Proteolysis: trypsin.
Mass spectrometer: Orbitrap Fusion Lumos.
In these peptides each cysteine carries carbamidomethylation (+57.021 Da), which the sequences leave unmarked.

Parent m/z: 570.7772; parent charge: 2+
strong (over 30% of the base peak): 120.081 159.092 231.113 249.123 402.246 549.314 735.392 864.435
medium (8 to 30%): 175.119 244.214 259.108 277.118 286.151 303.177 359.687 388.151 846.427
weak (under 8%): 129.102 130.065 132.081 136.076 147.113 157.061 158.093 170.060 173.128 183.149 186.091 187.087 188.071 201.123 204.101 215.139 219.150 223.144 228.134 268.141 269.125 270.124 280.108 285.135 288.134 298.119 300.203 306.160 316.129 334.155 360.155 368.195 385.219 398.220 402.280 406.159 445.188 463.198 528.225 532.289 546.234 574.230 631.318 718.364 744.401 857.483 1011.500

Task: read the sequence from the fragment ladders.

Neutral precursor mass: 1139.540 Da, from m/z 570.7772 at charge 2+.

y ions, from the C-terminus, starting at water plus a proton (19.018):
y1 175.119: +156.101 = R
y2 303.177: +128.058 = Q
y3 402.246: +99.069 = V
y4 549.314: +147.068 = F
y5 735.392: +186.078 = W
y6 864.435: +129.043 = E
y7 1011.500: +147.065 = F
Last y ion to whole peptide (MH+): 129.05 = E

b ladder from the N-terminus, baseline proton = 1.007:
b2 277.118: +276.111 = a mass that would fit E + F
b3 406.159: +129.041 = E

The peptide comes out as EFEWFVQR, calculated mass 1139.540 Da.

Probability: 0.99
Fragment matches:
175.119 → y1
303.177 → y2
402.246 → y3
549.314 → y4
735.392 → y5
864.435 → y6
1011.500 → y7
277.118 → b2
406.159 → b3
158.093 → y1-17
286.151 → y2-17
385.219 → y3-17
532.289 → y4-17
718.364 → y5-17
359.687 → y5-17^2+
846.427 → y6-18
259.108 → b2-18
388.151 → b3-18
574.230 → b4-18
249.123 → a2
228.134 → int VQ
288.134 → int EW-28
298.119 → int EW-18
306.160 → int WF-28
316.129 → int EW
334.155 → int WF
445.188 → int FEW-18
463.198 → int FEW
120.081 → F immonium
159.092 → W immonium